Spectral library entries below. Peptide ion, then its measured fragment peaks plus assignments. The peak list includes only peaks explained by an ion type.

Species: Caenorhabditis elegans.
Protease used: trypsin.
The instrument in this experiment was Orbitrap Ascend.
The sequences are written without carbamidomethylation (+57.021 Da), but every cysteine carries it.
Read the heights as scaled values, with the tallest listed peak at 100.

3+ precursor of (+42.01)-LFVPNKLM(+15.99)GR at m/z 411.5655
86.096 <14> "L/I immonium"; 120.081 <17> "F immonium"; 128.107 <59> "a1"; 169.133 <2> "int(VP-28)"; 175.119 <4> "y1"; 184.108 <3> "int(PN-28)"; 197.129 <2> "int(VP)"; 212.103 <13> "int(PN)";
219.149 <14> "int(FV-28)"; 232.140 <4> "y2"; 243.146 <2> "int(NK)"; 247.144 <3> "int(FV)"; 275.175 <45> "a2"; 285.160 <4> "b2-18"; 303.170 <26> "b2"; 310.681 <2> "y5^2";
315.177 <8> "y3-64"; 335.703 <2> "y6-64^2"; 340.198 <5> "int(PNK)"; 359.189 <3> "y6-17^2"; 367.702 <9> "y6^2"; 379.175 <8> "y3"; 384.230 <21> "b3-18"; 407.716 <13> "y7-17^2";
416.229 <100> "y7^2"; 428.261 <12> "y4-64"; 433.763 <7> "y8-64^2"; 453.282 <2> "int(PNKL)"; 465.763 <29> "y8^2"; 492.260 <19> "y4"; 539.295 <4> "y9^2"; 556.357 <9> "y5-64";
620.355 <14> "y5"; 670.398 <11> "y6-64"; 717.373 <2> "y6-17"; 734.397 <16> "y6"; 767.452 <13> "y7-64"; 831.450 <18> "y7"
Posterior probability: 85%